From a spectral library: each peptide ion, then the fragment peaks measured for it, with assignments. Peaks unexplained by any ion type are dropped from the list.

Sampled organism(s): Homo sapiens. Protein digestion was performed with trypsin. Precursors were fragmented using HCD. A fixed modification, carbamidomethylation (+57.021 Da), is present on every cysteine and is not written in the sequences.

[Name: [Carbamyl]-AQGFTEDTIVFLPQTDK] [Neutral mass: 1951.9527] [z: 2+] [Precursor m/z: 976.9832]
peak_mz,Abund,ion
147.1122,4,y1
226.1166,7,internal PQ
243.1078,8,b2
300.1291,23,b3
363.1860,17,y3
442.1895,6,internal PQTD
570.2812,9,y5-H2O
588.2942,100,y5
701.3739,24,y6
848.4456,25,y7
947.5137,24,y8
1276.6847,8,y11
How sure: 99%

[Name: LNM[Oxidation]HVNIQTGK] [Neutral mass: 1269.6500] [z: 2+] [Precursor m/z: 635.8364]
peak_mz,Abund,ion
204.1338,23,y2
228.1333,17,b2
305.1814,37,y3
311.1727,4,b3-CH4SO
375.1687,5,b3
415.2295,12,y4-H2O
416.2124,7,y4-NH3
433.2402,7,y4
448.7487,23,y8^2
484.2364,13,a4
490.2679,22,y9-CH4SO^2
512.2305,17,b4
522.2683,29,y9^2
546.3240,5,y5
547.2943,16,y10-CH4SO^2
570.7803,5,y10-NH3^2
579.2896,22,y10^2
603.8322,100,prec-CH4SO^2
611.2993,25,b5
626.8281,16,prec-H2O^2
627.3229,20,prec-NH3^2
660.3654,45,y6
725.3426,7,b6
759.4315,37,y7
774.4263,6,b7-CH4SO
838.4243,17,b7
896.4930,42,y8
902.4805,5,b8-CH4SO
966.4836,13,b8
979.5344,11,y9-CH4SO
1043.5360,5,y9
How sure: 99%

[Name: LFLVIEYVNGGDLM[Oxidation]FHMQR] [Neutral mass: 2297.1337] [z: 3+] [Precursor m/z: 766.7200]
peak_mz,Abund,ion
120.0814,32,Imm-F
136.0762,8,Imm-Y
175.1198,14,y1
233.1652,71,a2
261.1599,100,b2
303.1781,7,y2
374.2436,66,b3
406.1988,20,internal IEY
434.2178,21,y3
445.3162,7,a4
473.3135,18,b4
505.2650,6,internal VIEY
571.2766,19,y4
604.2667,6,y10^2
661.2946,22,y11^2
710.8254,15,y12^2
718.3470,14,y5
792.3558,21,y13^2
792.8621,24,y13^2+i
856.8789,16,y14^2
881.4269,7,y15-CH4SO^2
913.4185,20,y15^2
913.9208,29,y15^2+i
962.9627,12,y16^2
978.4697,7,y7
1207.5327,16,y10
1257.5798,8,y11-CH4SO
1321.5881,23,y11
1420.6595,6,y12
How sure: 99%